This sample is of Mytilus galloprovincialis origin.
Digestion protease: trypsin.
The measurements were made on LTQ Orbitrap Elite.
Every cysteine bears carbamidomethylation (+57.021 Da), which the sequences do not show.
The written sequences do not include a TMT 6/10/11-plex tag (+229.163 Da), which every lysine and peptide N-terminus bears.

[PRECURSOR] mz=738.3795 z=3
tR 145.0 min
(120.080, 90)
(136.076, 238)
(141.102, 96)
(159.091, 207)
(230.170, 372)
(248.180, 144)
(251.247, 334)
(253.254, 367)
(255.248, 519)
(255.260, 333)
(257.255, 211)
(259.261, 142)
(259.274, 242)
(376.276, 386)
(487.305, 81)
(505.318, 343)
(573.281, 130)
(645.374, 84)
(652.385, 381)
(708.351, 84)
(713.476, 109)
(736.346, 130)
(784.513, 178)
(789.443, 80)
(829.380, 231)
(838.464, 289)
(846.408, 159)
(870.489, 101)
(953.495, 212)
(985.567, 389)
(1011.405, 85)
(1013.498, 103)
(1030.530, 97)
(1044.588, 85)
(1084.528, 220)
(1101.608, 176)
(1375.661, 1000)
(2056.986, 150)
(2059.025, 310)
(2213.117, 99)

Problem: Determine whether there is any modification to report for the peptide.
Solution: Modifications to report: none.

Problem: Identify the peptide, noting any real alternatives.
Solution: CNRGEIAVMDWFEK (prob. 99%)

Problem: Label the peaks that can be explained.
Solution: 376.28 y1, 505.32 y2, 652.39 y3, 838.46 y4, 953.50 y5, 1084.53 y6, 846.41 b5, 1030.53 b7, 1375.66 b10, 487.31 y2-H2O, 829.38 b5-NH3, 1013.50 b7-NH3, 2213.12 p, 120.08 imm F, 159.09 imm W, 230.17 intact tag

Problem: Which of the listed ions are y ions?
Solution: y1, y2, y3, y4, y5 and y6.

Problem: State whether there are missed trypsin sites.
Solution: The count is 1, after R3.

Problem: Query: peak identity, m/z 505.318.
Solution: It is y2 at m/z 505.318: the last 2 residues (EK), charge 1+.